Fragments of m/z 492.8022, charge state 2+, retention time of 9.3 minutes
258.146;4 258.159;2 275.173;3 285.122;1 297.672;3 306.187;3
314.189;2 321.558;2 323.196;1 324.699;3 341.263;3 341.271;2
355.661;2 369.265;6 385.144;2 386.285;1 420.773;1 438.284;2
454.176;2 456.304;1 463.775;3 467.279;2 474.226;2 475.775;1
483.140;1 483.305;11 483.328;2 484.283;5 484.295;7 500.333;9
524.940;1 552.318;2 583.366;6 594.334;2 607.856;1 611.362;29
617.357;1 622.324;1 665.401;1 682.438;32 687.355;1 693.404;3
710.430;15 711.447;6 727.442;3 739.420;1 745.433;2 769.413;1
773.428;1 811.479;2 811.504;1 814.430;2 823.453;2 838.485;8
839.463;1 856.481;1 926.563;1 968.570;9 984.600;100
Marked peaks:
y(2) +QK	275.173
b(3) +RIV	369.265
b(4) +N	483.305
b(5) +Q	611.362
b(5)^2	306.187
b(6) +V	710.430
b(7) +Q	838.485
y(2)-17	258.146
y(7)-17	811.479
b(5)-17	594.334
b(5)-17^2	297.672
b(6)-17	693.404
a(3)	341.263
a(5)	583.366
a(6)	682.438
parent-17^2	484.283
parent	984.600
Possible peptides:
* RIVNQVQK	high, 98%
Explained intensity: 72%; Cleavages seen: 5 of 7; Organism: Brucella abortus; Neutral mass: 983.590 Da; Order not shown by the fragments: R1-V3

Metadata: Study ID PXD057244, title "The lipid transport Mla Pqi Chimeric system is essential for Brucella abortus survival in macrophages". Sample species: Brucella abortus. Digest: trypsin. Instrument used: timsTOF Pro.